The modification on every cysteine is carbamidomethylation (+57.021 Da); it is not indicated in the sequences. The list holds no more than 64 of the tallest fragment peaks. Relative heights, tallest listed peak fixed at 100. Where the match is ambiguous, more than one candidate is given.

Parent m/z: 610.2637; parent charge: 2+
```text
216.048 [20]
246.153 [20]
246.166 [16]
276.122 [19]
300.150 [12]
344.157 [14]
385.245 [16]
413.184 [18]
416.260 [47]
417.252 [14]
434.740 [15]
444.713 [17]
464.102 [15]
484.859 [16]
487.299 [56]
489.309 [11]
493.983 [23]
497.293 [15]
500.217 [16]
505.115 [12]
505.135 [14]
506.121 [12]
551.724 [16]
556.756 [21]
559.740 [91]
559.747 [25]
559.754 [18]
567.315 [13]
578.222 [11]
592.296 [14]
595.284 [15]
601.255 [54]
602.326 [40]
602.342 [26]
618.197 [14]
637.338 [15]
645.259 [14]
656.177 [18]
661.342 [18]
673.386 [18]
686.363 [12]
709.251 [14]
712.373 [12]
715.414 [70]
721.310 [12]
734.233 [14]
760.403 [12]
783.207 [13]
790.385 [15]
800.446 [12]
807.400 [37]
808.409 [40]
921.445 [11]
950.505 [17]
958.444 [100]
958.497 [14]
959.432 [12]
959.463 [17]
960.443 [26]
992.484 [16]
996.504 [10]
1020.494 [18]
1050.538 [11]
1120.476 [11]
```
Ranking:
  TCY(+79.97)LDAGLAR, 99%
Modifications: phosphorylation on Y3 | Elemental formula: C48H79N14O19PS | Monoisotopic mass: 1218.5104 Da | Error: +2.0 ppm | Share of listed intensity explained: 36% | Protein's organism: Homo sapiens | Termini: one end was not made by the enzyme | Stretches of unproven order: G7-L8, A9-R10
Fragment assignments: 246.153 is y2; 416.260 is y4; 487.299 is y5; 505.115 is b3; 559.740 is y9++; 601.255 is p-H2O++; 602.326 is y6; 618.197 is b4; 715.414 is y7; 958.444 is y8

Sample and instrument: Sample source (organism): Homo sapiens. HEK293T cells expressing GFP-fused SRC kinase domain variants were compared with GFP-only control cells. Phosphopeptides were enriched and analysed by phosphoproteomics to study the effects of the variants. Conditions of this sample: strain: HEK293T; material: cell lysate; extract: TiO2 phosphopeptide enrichment. enzyme=trypsin.